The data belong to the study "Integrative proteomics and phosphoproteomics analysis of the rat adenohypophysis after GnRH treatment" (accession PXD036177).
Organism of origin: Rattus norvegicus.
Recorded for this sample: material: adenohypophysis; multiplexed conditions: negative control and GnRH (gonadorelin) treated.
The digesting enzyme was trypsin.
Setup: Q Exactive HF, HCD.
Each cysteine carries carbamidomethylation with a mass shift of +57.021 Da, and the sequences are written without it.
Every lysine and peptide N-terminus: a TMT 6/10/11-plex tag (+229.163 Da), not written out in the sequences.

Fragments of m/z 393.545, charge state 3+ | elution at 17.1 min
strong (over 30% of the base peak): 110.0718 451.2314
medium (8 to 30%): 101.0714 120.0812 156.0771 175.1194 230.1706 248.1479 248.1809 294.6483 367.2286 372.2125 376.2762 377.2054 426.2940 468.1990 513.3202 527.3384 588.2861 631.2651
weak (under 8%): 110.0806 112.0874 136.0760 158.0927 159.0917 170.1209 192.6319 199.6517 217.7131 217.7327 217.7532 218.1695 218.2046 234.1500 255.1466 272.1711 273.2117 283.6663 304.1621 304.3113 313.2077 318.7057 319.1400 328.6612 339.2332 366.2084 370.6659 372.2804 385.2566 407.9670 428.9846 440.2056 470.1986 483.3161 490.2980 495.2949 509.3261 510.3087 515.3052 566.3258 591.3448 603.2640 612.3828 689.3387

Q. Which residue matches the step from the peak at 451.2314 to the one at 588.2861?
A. The distance between the peaks is 137.0547, which fits the residue mass of histidine (H), 137.0589.

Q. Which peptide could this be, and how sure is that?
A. M(+15.99)ITHFER, confident

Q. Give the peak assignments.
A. {"imm. H": 110.0718, "imm. R-NH3": 112.0874, "imm. F": 120.0812, "y1-NH3+": 158.0927, "y1+": 175.1194, "tag ion": 230.1706, "y4++": 294.6483, "y2+": 304.1621, "prec-CH4SO+++": 372.2125, "b1+": 377.2054, "b2-CH4SO+": 426.2940, "y3+": 451.2314, "b3-CH4SO+": 527.3384, "y4+": 588.2861, "b3+": 591.3448, "y5+": 689.3387}

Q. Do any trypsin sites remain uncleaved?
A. Missed cleavages: none.

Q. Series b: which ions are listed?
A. b1 and b3.

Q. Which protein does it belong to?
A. Transmembrane protein 87A (Predicted) (Tmem87a, A6HPI7), residues 577 to 583.